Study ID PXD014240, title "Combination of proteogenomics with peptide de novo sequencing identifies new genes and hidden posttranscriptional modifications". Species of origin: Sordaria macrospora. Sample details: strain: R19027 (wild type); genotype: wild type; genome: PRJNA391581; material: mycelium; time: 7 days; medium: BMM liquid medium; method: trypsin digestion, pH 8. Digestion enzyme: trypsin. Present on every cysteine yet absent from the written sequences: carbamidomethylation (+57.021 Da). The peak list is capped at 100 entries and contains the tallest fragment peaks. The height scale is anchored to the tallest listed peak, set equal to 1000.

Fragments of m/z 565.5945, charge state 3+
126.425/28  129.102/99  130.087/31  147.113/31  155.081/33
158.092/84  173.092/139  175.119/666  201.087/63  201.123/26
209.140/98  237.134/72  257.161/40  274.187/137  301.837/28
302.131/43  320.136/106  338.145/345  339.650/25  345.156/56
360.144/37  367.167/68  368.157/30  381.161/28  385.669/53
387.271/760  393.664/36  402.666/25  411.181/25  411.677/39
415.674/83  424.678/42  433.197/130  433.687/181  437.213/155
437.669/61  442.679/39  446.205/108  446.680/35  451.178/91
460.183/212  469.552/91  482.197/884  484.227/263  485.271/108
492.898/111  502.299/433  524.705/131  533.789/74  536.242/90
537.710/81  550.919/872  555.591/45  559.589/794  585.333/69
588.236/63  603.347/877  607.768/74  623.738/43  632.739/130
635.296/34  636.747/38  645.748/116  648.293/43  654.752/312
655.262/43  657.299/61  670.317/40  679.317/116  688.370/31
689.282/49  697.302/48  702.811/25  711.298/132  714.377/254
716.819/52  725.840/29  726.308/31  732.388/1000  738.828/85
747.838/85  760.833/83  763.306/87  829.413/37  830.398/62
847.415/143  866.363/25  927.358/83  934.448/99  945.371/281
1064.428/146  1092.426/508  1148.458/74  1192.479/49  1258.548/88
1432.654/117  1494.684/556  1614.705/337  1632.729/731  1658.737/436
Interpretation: no peptide assigned
Observed mass: 1693.762 Da